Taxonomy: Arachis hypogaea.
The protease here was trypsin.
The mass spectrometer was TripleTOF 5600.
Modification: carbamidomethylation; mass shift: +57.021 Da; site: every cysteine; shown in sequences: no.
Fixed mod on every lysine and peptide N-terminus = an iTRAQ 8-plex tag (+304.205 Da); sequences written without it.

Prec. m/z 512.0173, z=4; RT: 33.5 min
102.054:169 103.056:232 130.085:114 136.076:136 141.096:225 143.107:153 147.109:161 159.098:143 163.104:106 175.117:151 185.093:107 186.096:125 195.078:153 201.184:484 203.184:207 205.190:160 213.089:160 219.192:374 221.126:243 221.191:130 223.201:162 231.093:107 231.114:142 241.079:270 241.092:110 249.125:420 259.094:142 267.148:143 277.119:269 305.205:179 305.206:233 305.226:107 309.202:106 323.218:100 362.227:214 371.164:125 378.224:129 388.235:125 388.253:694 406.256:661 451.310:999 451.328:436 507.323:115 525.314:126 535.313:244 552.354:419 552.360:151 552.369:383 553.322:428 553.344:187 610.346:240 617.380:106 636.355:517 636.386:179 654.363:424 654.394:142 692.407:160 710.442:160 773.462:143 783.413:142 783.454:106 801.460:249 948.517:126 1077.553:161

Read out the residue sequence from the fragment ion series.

The neutral mass is 2044.040 Da for the 4+ precursor at m/z 512.0173.

y-ion series, C-terminus onward, starting at 19.018 (water plus a proton):
y1 451.310: +432.292 = K(+304.21)
y2 552.369: +101.059 = T
y4 710.442: +158.073 = a gap that could be A + S, or G + T
Whole peptide (MH+) minus the last y ion: 1334.61 = a gap, not read here

Beginning at a proton (1.007), read the b ions from the N-terminus:
b1 406.256: +405.249 = T with the terminal +304.21
b2 553.322: +147.066 = F
b3 654.363: +101.041 = T
b5 948.517: +294.154 = tentatively F + F
b6 1077.553: +129.036 = E

Given the precursor mass, the b ion at 1077.553 and the y ion at 710.442 break bonds that are 258.06 apart: a gap, not read here

Together the steps give TFT<294.154>E<258.06><158.073>TK, with each open stretch written as its mass.

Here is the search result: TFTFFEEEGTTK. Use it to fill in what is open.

294.154 = FF (calculated 294.137)
258.06 = EE (calculated 258.085)
158.073 = GT (calculated 158.069)
Calculated mass 2044.061 Da; observed 2044.040 Da.

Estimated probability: 0.99
Labelled peaks:
imm E 102.054
b1 406.256
y1 451.310
a2 525.314
b2-H2O 535.313
y2 552.369
b2 553.322
b3-H2O 636.355
y3-NH3 636.386
b3 654.363
y4-H2O 692.407
y4 710.442
b4-H2O 783.454
b4 801.460
b5 948.517
b6 1077.553